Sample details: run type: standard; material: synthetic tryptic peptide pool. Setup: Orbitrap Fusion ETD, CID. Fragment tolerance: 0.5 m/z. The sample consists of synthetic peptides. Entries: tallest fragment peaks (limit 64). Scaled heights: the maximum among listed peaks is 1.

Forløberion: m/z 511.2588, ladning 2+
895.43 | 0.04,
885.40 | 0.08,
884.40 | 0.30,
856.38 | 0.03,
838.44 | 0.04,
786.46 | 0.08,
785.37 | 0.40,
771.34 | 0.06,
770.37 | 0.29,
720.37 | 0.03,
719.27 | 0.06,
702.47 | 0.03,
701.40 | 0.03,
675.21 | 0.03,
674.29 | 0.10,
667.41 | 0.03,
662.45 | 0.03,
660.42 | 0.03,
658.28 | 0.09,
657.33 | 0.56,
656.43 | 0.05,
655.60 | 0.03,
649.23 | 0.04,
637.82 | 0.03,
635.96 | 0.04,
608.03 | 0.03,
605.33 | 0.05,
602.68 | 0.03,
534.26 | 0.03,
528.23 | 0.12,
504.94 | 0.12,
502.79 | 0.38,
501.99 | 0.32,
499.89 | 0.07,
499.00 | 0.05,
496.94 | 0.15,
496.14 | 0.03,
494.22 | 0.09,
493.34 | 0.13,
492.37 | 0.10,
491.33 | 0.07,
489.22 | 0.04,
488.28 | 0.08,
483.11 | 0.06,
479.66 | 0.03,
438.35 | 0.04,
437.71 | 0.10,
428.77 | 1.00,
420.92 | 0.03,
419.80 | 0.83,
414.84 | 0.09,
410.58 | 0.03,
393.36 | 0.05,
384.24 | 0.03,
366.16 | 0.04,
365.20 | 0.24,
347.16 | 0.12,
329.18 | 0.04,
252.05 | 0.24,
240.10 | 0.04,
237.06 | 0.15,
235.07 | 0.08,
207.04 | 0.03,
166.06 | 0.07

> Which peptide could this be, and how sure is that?
HNIYEKAF [very strong]

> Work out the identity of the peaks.
b7^2+ 428.77, y5 657.33, b6 785.37, prec-18^2+ 501.99, y7 884.40, y6 770.37, b2 252.05, y3 or b3 365.20, y2 237.06, b4 528.23, b3-18 or y3-18 347.16, y5 isotope 658.28, y4 494.22, b6 isotope 786.46, b2-17 235.07, y7 isotope 885.40, y1 166.06, y6 isotope 771.34, b7-18 838.44, b7 856.38